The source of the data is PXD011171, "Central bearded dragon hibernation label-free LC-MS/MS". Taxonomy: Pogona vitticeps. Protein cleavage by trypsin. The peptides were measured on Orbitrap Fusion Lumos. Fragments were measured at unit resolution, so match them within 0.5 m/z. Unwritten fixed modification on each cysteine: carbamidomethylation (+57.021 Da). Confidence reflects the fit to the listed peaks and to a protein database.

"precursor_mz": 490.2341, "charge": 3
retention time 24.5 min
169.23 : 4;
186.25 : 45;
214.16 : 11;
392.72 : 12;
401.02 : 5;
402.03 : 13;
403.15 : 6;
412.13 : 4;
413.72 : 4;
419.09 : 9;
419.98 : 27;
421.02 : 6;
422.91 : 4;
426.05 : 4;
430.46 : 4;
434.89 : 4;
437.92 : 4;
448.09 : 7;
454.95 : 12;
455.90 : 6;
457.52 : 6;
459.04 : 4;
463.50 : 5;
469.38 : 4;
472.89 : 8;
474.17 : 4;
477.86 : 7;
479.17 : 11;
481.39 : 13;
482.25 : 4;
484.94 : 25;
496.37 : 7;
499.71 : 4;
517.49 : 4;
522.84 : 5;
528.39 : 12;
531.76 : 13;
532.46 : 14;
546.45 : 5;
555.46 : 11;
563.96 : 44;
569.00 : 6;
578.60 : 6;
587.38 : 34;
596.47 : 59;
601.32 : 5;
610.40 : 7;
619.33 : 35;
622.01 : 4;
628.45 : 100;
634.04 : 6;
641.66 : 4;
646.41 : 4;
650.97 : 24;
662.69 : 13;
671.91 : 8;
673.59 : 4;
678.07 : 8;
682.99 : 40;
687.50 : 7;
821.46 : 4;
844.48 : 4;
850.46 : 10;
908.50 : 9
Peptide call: NVEAM[Oxidation]SGM[Oxidation]EGRKK, near certain, 98%
Precursor mass error: -0.4 ppm | Species: Pogona vitticeps | Order not fixed by the main ion series: G7-K13
Peak identities: 821.46: y7 | 908.50: y8 | 454.95: y8++ | 528.39: y9++ | 563.96: y10++ | 628.45: y11++ | 678.07: y12++ | 214.16: b2 | 619.33: y11-H2O++ | 186.25: a2